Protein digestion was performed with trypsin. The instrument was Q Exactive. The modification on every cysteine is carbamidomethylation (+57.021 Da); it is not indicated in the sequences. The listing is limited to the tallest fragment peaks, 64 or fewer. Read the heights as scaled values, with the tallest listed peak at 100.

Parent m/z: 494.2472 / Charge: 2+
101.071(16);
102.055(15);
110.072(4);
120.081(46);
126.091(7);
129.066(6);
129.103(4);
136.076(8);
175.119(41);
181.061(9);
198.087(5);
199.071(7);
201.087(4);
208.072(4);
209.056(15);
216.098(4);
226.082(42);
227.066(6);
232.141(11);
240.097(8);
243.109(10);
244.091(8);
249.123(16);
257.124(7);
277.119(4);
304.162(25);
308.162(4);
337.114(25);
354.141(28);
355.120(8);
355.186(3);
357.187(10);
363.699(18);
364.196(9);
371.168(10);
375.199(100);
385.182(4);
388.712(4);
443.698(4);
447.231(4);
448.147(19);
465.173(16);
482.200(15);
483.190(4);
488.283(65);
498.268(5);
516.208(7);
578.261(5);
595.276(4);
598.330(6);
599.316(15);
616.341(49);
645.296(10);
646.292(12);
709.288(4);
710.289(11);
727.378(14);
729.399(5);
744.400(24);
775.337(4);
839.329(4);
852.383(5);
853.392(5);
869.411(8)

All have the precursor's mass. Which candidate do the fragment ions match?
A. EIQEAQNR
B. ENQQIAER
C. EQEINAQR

Pick B, ENQQIAER. How many b and y ions does each candidate match? 1 for A, 7 for B and 1 for C.

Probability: 99%
Peak annotations: 101.071 [imm Q] | 102.055 [a1] | 175.119 [y1] | 201.087 [int(AE)] | 216.098 [a2] | 226.082 [b2-H2O] | 227.066 [b2-NH3] | 243.109 [int(NQ)] | 244.091 [b2] | 257.124 [int(QQ)] | 304.162 [y2] | 354.141 [b3-H2O] | 357.187 [y3-H2O] | 363.699 [y6-H2O(2+)] | 371.168 [int(NQQ)] | 375.199 [y3] | 482.200 [b4-H2O] | 488.283 [y4] | 598.330 [y5-H2O] | 599.316 [y5-NH3] | 616.341 [y5] | 727.378 [y6-NH3] | 744.400 [y6]